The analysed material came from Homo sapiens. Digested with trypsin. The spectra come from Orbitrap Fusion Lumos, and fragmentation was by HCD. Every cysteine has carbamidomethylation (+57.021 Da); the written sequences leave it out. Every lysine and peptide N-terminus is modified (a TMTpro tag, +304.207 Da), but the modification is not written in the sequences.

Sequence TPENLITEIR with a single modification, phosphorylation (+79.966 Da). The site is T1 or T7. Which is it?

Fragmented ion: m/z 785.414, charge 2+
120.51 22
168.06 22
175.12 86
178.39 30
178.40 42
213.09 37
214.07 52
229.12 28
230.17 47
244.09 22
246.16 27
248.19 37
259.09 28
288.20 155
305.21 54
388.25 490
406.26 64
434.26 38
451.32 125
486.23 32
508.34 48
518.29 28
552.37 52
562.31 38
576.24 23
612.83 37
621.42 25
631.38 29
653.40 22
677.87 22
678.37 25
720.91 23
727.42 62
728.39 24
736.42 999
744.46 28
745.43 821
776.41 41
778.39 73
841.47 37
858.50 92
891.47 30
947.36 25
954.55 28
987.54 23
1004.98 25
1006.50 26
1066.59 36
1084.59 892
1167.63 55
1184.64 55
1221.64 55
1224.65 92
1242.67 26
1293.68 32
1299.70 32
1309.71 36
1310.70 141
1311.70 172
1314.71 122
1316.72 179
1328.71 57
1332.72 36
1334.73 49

Result: site T1, T[+79.9663]PENLITEIR. What is seen for b1 at 486.23, y7 at 858.50 and y9 at 1084.59 fits T1 and does not fit T7.

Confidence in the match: 99%
Fragment ions:
175.12: y1
244.09: internal EN
288.20: y2
305.21: tag ion
486.23: b1
518.29: y4
631.38: y5
728.39: b4-H3PO4
736.42: prec-H3PO4^2
744.46: y6
776.41: prec-H2O^2
841.47: b5-H3PO4
858.50: y7
954.55: b6-H3PO4
987.54: y8
1066.59: y9-H2O
1084.59: y9
1184.64: b8-H3PO4